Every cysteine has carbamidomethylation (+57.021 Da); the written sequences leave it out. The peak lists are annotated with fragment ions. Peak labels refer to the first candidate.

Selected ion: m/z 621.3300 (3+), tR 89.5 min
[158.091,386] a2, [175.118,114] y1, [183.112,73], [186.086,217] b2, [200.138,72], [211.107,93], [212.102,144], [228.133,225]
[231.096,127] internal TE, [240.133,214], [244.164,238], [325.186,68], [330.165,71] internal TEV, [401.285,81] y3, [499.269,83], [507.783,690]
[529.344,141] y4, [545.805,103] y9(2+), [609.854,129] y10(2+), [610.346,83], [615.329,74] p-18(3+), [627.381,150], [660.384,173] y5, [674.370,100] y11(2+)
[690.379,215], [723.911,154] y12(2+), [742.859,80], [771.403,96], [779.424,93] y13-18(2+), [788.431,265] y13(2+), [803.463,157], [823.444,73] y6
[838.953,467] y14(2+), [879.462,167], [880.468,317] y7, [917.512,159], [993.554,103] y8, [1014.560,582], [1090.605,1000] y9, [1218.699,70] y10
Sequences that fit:
1. NATEVEKPLGYMQLLR | highly likely
PTMs: none; Elemental formula: C82H136N22O25S; Theoretical neutral mass: 1860.9768 Da; Order taken from the database: N1-A2

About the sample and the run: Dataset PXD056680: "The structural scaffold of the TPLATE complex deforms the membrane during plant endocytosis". The sample material stems from Arabidopsis thaliana. Digestion enzyme: trypsin.